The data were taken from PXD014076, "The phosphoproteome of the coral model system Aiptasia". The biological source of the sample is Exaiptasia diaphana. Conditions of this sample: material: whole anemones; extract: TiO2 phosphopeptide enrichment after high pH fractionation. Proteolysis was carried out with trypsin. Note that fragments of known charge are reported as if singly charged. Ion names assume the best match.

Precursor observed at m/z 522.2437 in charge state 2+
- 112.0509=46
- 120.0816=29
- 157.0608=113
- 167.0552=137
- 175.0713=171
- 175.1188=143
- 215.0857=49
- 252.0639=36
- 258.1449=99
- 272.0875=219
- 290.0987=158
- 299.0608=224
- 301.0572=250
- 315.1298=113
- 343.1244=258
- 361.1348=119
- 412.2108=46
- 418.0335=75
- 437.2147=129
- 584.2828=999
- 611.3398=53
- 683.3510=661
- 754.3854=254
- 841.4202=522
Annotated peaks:
ion	m/z
imm F	120.0816
a2	175.0713
y1	175.1188
internal SAV	258.1449
b3-H2O	272.0875
b3	290.0987
b4-H2O	343.1244
b4	361.1348
y7-H2O++	412.2108
y3	437.2147
y4	584.2828
y5	683.3510
y6	754.3854
y7	841.4202
Candidate: SDSAVFFDR - 99%
PTMs: none; Calculated mass: 1042.4720 Da; Error: +0.8 ppm; Matched intensity: 78%; From protein: Hephaestin-like protein 1 (A0A913XNT6); Protein positions: 420-428; Cleavage: one end was not made by the enzyme